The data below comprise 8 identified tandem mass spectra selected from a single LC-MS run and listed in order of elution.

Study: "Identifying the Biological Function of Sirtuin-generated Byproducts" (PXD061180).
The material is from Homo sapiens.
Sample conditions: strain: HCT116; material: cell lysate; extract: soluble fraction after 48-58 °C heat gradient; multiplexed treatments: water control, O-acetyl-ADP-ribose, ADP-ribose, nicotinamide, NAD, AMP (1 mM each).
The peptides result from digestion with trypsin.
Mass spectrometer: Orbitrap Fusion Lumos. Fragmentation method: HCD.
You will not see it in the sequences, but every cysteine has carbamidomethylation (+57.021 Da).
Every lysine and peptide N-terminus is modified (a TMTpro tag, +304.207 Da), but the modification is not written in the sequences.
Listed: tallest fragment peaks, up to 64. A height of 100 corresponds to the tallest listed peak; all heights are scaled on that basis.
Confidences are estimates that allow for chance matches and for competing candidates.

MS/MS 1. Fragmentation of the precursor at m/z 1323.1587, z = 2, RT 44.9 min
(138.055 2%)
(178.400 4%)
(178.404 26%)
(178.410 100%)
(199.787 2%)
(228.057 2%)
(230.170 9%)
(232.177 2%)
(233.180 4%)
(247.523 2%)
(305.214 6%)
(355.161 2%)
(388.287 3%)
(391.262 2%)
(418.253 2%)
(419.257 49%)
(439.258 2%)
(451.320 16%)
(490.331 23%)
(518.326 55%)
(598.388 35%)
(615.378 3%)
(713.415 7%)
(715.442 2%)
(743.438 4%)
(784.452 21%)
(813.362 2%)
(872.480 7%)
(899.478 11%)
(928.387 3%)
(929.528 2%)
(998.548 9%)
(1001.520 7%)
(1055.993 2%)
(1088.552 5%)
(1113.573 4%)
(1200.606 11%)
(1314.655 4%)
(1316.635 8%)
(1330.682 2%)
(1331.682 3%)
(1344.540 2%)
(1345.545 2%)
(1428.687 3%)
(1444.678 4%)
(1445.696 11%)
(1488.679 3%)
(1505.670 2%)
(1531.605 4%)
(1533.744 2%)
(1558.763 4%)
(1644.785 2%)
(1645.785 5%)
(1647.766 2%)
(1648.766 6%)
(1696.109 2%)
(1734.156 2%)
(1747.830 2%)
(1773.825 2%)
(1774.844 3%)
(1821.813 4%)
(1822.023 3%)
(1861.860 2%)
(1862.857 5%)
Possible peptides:
1. NVPQEESLEDSDVDADFK 0.99
Fragment assignments: y1+ (451.320) | y2+ (598.388) | y3+ (713.415) | y4+ (784.452) | y5+ (899.478) | y6+ (998.548) | y7+ (1113.573) | y8+ (1200.606) | y10+ (1444.678) | y12+ (1644.785) | y13+ (1773.825) | b1+ (419.257) | b2+ (518.326) | b3+ (615.378) | b4+ (743.438) | b5+ (872.480) | b6+ (1001.520) | b7+ (1088.552) | b9+ (1330.682) | b10+ (1445.696) | b12+ (1647.766) | b14+ (1861.860) | y16-NH3++ (1055.993) | b10-NH3+ (1428.687) | a1+ (391.262) | a2+ (490.331) | a4+ (715.442) | prec-NH3++ (1314.655) | int(PQE) (355.161) | intact tag (305.214) | b9+ iso1 (1331.682) | y13+ iso1 (1774.844)

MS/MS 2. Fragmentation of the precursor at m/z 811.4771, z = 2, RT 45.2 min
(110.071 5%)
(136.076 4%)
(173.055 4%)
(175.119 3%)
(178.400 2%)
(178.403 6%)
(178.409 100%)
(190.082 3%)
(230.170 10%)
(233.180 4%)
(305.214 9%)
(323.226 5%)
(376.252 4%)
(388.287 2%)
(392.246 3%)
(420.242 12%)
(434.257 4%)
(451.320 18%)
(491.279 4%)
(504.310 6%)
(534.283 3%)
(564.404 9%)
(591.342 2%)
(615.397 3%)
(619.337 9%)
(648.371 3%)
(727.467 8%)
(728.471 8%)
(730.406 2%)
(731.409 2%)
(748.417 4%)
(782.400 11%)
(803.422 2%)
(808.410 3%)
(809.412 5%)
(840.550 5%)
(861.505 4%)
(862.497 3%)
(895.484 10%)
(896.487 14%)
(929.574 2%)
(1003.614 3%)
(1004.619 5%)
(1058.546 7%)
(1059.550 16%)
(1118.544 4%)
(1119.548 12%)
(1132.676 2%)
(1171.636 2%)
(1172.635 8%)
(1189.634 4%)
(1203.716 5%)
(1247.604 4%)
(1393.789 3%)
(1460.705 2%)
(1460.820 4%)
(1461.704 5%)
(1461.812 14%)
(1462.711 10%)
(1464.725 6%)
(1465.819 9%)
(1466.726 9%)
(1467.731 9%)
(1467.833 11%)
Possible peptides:
1. DAQYLYLK 0.99
Fragment assignments: y1+ (451.320) | y2+ (564.404) | y3+ (727.467) | y4+ (840.550) | y5+ (1003.614) | b1+ (420.242) | b2+ (491.279) | b3+ (619.337) | b4+ (782.400) | b5+ (895.484) | b6+ (1058.546) | b7+ (1171.636) | a1+ (392.246) | a3+ (591.342) | Imm-Y (136.076) | intact tag (305.214)

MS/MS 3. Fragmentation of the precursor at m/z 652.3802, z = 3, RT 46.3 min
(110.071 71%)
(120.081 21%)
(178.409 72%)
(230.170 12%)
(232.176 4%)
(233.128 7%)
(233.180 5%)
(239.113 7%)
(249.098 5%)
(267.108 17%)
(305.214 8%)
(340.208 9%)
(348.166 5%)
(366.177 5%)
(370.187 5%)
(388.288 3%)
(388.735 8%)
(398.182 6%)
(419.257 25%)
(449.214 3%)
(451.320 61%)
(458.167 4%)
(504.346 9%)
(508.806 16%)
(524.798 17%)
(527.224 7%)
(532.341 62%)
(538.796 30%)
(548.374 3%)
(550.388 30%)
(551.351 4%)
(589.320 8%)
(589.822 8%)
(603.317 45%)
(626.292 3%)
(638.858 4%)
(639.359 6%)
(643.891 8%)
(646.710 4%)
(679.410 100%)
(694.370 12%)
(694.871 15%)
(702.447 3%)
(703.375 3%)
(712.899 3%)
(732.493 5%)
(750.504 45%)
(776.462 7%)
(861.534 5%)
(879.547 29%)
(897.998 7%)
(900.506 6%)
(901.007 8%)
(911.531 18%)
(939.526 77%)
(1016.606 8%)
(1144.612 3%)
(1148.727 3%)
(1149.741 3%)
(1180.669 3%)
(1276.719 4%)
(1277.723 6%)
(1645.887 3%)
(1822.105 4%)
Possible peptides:
1. NIFPYHEVTVK 0.99
Fragment assignments: y1+ (451.320) | y2+ (550.388) | y4+ (750.504) | y5+ (879.547) | y6+ (1016.606) | y6++ (508.806) | y8+ (1276.719) | y8++ (638.858) | b1+ (419.257) | b2+ (532.341) | b3+ (679.410) | b4+ (776.462) | b5+ (939.526) | b6++ (538.796) | b7++ (603.317) | b9++ (703.375) | y4-H2O+ (732.493) | y5-H2O+ (861.534) | b9-H2O++ (694.370) | a2+ (504.346) | a5+ (911.531) | prec-NH3+++ (646.710) | int(HE-CO) (239.113) | int(HE-H2O) (249.098) | int(HE) (267.108) | int(HEV-H2O) (348.166) | int(HEV) (366.177) | int(PYH) (398.182) | int(PYHE) (527.224) | int(PYHEV) (626.292) | Imm-H (110.071) | Imm-F (120.081) | intact tag (305.214) | b9-H2O++ iso1 (694.871) | y8+ iso1 (1277.723)

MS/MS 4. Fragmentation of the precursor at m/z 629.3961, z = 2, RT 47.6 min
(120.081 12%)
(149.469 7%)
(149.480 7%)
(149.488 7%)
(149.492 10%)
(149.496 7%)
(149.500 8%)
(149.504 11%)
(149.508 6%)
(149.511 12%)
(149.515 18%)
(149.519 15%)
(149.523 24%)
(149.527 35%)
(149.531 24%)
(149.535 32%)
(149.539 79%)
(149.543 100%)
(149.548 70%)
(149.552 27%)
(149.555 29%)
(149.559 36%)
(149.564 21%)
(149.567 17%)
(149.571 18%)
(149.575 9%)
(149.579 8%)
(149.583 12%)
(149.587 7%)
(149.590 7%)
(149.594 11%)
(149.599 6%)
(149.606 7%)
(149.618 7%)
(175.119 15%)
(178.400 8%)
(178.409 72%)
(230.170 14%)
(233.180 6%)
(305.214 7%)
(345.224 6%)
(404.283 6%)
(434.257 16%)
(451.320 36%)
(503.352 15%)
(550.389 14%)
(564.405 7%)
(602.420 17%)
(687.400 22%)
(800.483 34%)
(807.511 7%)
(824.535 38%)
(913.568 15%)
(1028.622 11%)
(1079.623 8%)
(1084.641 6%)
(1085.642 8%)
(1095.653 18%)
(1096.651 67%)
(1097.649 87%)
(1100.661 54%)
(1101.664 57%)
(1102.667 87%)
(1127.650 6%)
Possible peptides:
1. EGPVLILGR 0.90
Fragment assignments: y1+ (175.119) | y3+ (345.224) | y8+ (824.535) | b1+ (434.257) | b4+ (687.400) | b5+ (800.483) | b6+ (913.568) | y8-NH3+ (807.511) | intact tag (305.214)

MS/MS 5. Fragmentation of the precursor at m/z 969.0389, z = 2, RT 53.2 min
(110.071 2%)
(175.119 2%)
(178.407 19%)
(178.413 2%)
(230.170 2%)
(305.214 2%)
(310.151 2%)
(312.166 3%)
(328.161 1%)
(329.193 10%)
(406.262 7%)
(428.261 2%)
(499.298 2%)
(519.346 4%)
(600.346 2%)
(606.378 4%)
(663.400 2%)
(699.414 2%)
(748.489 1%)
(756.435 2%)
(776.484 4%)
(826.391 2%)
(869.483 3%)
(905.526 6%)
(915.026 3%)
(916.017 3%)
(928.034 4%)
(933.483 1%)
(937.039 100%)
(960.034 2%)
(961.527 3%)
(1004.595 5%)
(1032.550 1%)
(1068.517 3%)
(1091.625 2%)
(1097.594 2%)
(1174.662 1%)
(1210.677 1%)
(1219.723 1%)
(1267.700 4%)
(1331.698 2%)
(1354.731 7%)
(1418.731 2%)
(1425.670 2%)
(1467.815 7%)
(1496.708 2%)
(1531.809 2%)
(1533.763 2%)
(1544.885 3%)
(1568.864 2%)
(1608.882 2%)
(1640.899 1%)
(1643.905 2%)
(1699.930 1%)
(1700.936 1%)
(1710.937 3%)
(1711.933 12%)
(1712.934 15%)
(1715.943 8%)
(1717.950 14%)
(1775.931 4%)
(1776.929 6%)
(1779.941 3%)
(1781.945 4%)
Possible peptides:
1. TLSGLEVSM[Oxidation]VTAVPGR 0.99
Fragment assignments: y1+ (175.119) | y3+ (329.193) | y4+ (428.261) | y5+ (499.298) | y6+ (600.346) | y7+ (699.414) | y9+ (933.483) | y10+ (1032.550) | y13+ (1331.698) | y14+ (1418.731) | y15+ (1531.809) | b1+ (406.262) | b2+ (519.346) | b3+ (606.378) | b4+ (663.400) | b5+ (776.484) | b6+ (905.526) | b7+ (1004.595) | b8+ (1091.625) | b13+ (1608.882) | y3-NH3+ (312.166) | y9-CH4SO+ (869.483) | y11-CH4SO+ (1097.594) | y12-CH4SO+ (1210.677) | y13-CH4SO+ (1267.700) | y14-CH4SO+ (1354.731) | y15-CH4SO+ (1467.815) | b9-CH4SO+ (1174.662) | b13-CH4SO+ (1544.885) | a5+ (748.489) | prec-CH4SO++ (937.039) | prec-H2O++ (960.034) | intact tag (305.214)

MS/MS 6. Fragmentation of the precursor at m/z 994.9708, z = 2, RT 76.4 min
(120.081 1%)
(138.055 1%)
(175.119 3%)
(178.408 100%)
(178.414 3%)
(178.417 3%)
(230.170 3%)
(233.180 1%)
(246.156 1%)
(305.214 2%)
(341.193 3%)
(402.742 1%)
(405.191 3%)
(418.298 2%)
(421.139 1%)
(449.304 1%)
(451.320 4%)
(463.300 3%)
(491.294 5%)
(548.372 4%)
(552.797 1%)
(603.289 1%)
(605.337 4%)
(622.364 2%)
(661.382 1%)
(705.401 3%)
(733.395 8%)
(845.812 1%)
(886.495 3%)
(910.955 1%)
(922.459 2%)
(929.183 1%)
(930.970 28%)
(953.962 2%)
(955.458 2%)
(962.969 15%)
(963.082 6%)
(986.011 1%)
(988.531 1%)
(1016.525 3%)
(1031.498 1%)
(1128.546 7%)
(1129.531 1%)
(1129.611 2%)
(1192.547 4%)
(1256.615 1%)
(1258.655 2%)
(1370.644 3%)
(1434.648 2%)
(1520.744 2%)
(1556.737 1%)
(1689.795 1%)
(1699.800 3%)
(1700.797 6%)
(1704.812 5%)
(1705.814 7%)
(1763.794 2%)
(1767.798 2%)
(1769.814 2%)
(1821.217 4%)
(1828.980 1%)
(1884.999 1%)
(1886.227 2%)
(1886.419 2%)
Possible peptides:
1. WNQPWLEFDM[Oxidation]M[Oxidation]R 0.90
Fragment assignments: y1+ (175.119) | b1+ (491.294) | b2+ (605.337) | b3+ (733.395) | b5+ (1016.525) | b6+ (1129.611) | b7+ (1258.655) | b9+ (1520.744) | y3-CH4SO+ (405.191) | y9-CH4SO+ (1192.547) | y11-CH4SO+ (1434.648) | a1+ (463.300) | a3+ (705.401) | a5+ (988.531) | prec-CH4SO++ (962.969) | Imm-F (120.081) | intact tag (305.214)

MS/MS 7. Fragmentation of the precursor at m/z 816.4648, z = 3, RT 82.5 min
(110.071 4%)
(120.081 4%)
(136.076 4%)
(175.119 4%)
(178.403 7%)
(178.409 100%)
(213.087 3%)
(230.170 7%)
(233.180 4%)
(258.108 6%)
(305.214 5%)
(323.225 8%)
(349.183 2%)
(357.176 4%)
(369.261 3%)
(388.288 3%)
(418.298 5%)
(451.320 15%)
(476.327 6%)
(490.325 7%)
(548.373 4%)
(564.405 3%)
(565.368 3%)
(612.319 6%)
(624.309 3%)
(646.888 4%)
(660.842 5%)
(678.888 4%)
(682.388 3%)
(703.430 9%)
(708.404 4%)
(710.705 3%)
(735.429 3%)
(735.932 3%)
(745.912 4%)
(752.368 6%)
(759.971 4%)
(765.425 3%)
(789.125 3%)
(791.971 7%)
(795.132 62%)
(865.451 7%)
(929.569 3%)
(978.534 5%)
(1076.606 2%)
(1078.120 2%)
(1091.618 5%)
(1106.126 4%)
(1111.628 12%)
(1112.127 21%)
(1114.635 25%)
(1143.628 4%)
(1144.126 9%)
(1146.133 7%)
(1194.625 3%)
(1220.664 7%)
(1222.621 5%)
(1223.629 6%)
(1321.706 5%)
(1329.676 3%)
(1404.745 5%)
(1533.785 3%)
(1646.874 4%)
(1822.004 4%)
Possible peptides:
1. KLEM[Oxidation]TELLLQQFSSR 0.90
Fragment assignments: y1+ (175.119) | y3+ (349.183) | y5+ (624.309) | y6+ (752.368) | y7+ (865.451) | y8+ (978.534) | y9+ (1091.618) | y10+ (1220.664) | y11+ (1321.706) | b1++ (369.261) | b3++ (490.325) | b6++ (678.888) | b7++ (735.429) | b8++ (791.971) | y12-CH4SO+ (1404.745) | y13-CH4SO+ (1533.785) | y14-CH4SO+ (1646.874) | prec-CH4SO+++ (795.132) | Imm-F (120.081) | intact tag (305.214) | b7++ iso1 (735.932)

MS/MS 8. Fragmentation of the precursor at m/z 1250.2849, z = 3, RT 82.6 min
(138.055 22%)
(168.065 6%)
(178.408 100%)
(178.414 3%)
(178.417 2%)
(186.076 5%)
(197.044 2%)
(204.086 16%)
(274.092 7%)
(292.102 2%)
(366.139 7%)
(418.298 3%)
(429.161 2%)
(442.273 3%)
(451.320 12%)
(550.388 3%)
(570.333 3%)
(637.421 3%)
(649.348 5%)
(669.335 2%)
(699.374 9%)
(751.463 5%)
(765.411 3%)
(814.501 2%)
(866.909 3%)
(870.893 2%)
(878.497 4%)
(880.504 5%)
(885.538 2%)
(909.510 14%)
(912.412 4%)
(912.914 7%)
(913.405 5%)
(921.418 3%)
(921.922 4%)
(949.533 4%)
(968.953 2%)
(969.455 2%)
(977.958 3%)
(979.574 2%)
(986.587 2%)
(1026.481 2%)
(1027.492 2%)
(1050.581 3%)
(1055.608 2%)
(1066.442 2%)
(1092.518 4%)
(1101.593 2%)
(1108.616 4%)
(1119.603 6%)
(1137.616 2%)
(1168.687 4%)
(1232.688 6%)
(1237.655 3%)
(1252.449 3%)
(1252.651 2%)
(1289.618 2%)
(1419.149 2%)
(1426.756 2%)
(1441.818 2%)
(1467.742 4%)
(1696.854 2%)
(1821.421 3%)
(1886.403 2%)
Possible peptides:
1. HGAEPLPSEDENCTLVEVTEEEVENSVK 0.99
Fragment assignments: y1+ (451.320) | y2+ (550.388) | y3+ (637.421) | y4+ (751.463) | y5+ (880.504) | y6+ (979.574) | y7+ (1108.616) | y8+ (1237.655) | y10+ (1467.742) | b1+ (442.273) | b3+ (570.333) | b4+ (699.374) | b6+ (909.510) | b10++ (669.335) | b13++ (870.893) | b14++ (921.418) | b15++ (977.958) | b16++ (1027.492) | b14-H2O++ (912.412) | b15-H2O++ (968.953) | b15-NH3++ (969.455) | int(PSED) (429.161) | b14-H2O++ iso1 (912.914) | b14++ iso1 (921.922)